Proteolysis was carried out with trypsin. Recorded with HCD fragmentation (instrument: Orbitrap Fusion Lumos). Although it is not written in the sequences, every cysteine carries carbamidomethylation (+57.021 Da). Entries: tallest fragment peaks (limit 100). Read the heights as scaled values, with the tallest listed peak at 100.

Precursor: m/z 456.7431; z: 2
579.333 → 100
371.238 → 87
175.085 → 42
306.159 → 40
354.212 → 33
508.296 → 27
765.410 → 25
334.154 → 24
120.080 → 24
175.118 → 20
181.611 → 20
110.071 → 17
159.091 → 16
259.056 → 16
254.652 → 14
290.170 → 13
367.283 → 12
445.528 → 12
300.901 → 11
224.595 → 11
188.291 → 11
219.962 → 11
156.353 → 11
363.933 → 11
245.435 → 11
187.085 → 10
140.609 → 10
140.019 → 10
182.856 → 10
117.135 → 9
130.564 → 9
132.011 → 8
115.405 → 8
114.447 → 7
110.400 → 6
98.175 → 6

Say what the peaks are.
{"110.07": "immonium H", "120.08": "immonium F", "159.09": "immonium W", "175.12": "y1", "254.65": "y4++", "290.17": "y5++", "306.16": "a2", "334.15": "b2", "354.21": "y3-NH3", "371.24": "y3", "508.30": "y4", "579.33": "y5", "765.41": "y6"}

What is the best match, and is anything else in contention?
FWAHPVR
Estimated confidence: confident, 99%
Also possible: none found

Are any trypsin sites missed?
No site was missed.

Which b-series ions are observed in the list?
b2.